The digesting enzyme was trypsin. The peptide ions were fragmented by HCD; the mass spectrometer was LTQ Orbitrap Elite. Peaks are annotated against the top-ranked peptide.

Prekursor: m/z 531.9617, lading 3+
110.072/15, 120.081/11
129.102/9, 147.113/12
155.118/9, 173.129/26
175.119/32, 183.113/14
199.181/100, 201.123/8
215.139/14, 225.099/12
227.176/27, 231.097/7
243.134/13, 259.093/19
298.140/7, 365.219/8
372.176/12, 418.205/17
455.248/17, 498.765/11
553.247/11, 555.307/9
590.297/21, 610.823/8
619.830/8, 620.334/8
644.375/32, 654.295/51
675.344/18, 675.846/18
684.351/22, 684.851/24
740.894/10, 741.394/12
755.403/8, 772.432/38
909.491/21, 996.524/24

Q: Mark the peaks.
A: 175.119 (y1 +R), 418.205 (y3 +QD), 644.375 (y5 +LL), 772.432 (y6 +Q), 909.491 (y7 +H), 455.248 (y7++), 996.524 (y8 +S), 498.765 (y8++), 555.307 (y9++ +L), 619.830 (y10++ +E), 684.351 (y11++ +E), 740.894 (y12++ +L), 227.176 (b2 +LL), 755.403 (y6-NH3), 610.823 (y10-H2O++), 675.344 (y11-H2O++), 199.181 (a2), 173.129 (int. LS-CO), 183.113 (int. LS-H2O), 201.123 (int. LS), 215.139 (int. LE-CO), 225.099 (int. SH), 231.097 (int. EE-CO), 243.134 (int. LE), 259.093 (int. EE), 372.176 (int. LEE), 110.072 (Imm-H), 620.334 (y10++ isotope), 675.846 (y11-H2O++ isotope), 684.851 (y11++ isotope), 741.394 (y12++ isotope)

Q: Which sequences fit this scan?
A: LLEELSHQLLQDR
Chance of being right: 99%

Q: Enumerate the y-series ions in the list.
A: y1, y3, y5, y6, y7, y8, y9, y10, y11 and y12.

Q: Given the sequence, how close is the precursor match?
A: By calculation the m/z is 531.9580, which means an error of +6.9 ppm.

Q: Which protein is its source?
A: Inhibitor of nuclear factor kappa-B kinase subunit epsilon (IKBKE, Q14164), residues 645 to 657.